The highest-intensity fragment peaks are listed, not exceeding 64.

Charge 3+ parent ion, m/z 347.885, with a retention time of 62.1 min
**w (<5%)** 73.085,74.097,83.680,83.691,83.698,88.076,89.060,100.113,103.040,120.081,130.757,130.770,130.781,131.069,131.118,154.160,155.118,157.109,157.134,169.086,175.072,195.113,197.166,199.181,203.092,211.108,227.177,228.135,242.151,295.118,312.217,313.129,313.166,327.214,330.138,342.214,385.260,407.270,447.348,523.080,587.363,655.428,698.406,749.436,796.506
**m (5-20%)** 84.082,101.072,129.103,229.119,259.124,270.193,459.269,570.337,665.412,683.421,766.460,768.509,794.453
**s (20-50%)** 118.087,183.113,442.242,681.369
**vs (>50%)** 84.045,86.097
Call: RLGDKILQV
Confidence: high
Runners-up: none found
Mods: none
Formula: C46H84N14O13
Monoisotopic mass: 1040.6342 Da
Matched intensity: 66%
Bonds covered: 7 of 8
Source protein: ELAV-like protein 1 (ELAVL1, Q15717)
Taxon: Homo sapiens
Measured neutral mass: 1040.633 Da
What each peak is: [(118.09, "y1 +V"), (270.19, "b2 +RL"), (327.21, "b3 +G"), (442.24, "b4 +D"), (570.34, "b5 +K"), (683.42, "b6 +I"), (342.21, "b6^2"), (796.51, "b7 +L"), (228.14, "y2-H2O"), (229.12, "y2-NH3"), (698.41, "y6-NH3"), (665.41, "b6-H2O"), (655.43, "a6"), (768.51, "a7"), (199.18, "internal-IL-CO"), (227.18, "internal-IL"), (242.15, "internal-LQ"), (84.05, "imm(Q-NH3)"), (84.08, "imm(K-NH3)"), (86.10, "imm(L/I)"), (101.07, "imm(Q)")]

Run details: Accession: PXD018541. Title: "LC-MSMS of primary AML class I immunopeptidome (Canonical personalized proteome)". Origin (species): Homo sapiens. Experimental condition: material: leukemic blasts; clinical group: acute myeloid leukemia; extract: MHC class I peptides. Measurement was carried out with no protease digestion. The peptides were measured on Q Exactive HF.